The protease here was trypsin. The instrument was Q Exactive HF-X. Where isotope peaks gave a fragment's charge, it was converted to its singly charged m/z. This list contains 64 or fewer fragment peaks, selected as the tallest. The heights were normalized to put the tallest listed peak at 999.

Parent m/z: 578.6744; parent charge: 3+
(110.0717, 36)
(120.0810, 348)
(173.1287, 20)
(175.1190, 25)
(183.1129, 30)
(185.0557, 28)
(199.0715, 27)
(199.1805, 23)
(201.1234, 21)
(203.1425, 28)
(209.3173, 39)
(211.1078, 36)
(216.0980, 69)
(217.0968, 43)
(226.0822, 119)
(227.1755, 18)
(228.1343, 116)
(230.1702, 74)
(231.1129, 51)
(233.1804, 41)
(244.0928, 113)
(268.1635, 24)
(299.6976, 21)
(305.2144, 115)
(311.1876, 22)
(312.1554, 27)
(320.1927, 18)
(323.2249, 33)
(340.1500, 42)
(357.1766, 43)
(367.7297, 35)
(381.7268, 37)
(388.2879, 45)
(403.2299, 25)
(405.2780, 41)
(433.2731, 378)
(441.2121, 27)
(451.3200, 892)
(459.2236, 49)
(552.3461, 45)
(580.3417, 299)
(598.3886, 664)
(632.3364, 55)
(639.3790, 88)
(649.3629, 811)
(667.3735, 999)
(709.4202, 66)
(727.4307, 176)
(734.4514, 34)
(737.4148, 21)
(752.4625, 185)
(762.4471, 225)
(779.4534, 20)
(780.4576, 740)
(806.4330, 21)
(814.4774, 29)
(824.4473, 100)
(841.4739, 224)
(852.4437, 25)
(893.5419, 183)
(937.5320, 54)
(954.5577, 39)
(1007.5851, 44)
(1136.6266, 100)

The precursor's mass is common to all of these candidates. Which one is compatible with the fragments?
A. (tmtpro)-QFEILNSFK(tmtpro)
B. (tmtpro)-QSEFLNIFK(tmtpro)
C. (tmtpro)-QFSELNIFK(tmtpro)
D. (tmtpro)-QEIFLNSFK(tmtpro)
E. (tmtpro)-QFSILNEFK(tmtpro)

Answer: E
Matched b and y ions per candidate: 6 for A, 5 for B, 7 for C, 5 for D and 13 for E.

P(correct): 99%
Assignments: 120.0810 = immonium F, 173.1287 = SI-CO internal, 183.1129 = SI-H2O internal, 199.1805 = IL-CO internal, 201.1234 = SI internal, 216.0980 = NE-CO internal, 226.0822 = NE-H2O internal, 227.1755 = IL internal, 228.1343 = LN internal, 244.0928 = NE internal, 299.6976 = y(2)^2, 305.2144 = intact tag, 357.1766 = LNE internal, 405.2780 = a(1), 433.2731 = b(1), 451.3200 = y(1), 552.3461 = a(2), 580.3417 = b(2), 598.3886 = y(2), 639.3790 = a(3), 649.3629 = b(3)-H2O, 667.3735 = b(3), 709.4202 = y(3)-H2O, 727.4307 = y(3), 752.4625 = a(4), 762.4471 = b(4)-H2O, 780.4576 = b(4), 824.4473 = y(4)-NH3, 841.4739 = y(4), 893.5419 = b(5), 937.5320 = y(5)-NH3, 954.5577 = y(5), 1007.5851 = b(6), 1136.6266 = b(7)